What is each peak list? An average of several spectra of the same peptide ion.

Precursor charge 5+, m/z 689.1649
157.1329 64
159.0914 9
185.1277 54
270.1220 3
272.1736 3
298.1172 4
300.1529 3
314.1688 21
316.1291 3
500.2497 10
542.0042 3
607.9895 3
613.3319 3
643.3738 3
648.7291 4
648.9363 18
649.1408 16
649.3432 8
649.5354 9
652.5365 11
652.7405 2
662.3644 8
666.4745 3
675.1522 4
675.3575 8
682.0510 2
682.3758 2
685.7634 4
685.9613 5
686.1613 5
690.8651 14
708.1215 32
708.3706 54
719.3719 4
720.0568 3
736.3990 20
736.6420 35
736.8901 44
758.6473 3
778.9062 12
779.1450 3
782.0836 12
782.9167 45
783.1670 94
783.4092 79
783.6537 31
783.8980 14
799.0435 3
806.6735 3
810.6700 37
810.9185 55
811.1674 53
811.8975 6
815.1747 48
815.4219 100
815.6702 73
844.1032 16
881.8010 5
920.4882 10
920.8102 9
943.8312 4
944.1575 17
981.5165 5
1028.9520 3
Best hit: ALEWLADIWWDDKKHYNPSLKDRLTISK
How sure: probable
Chemical formula: C160H241N41O44; Calculated monoisotopic mass: 3440.7881 Da; Share of listed intensity explained: 18%; Bonds covered: 9 of 27; Order not fixed by the main ion series: A1-L2, A6-D7, K13-K28
Labelled peaks:
157.1329 → a2
159.0914 → W immonium
185.1277 → b2
272.1736 → y5-H2O^2
314.1688 → b3
500.2497 → b4
613.3319 → b5
643.3738 → y16^3
685.7634 → prec-NH3^5
685.9613 → prec-NH3^5 isotope
686.1613 → prec-NH3^5 2nd isotope
720.0568 → y18^3
782.0836 → y19^3
844.1032 → y20^3
881.8010 → y21^3
943.8312 → y23^3
981.5165 → y24^3

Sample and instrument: The peptide ions were fragmented by HCD.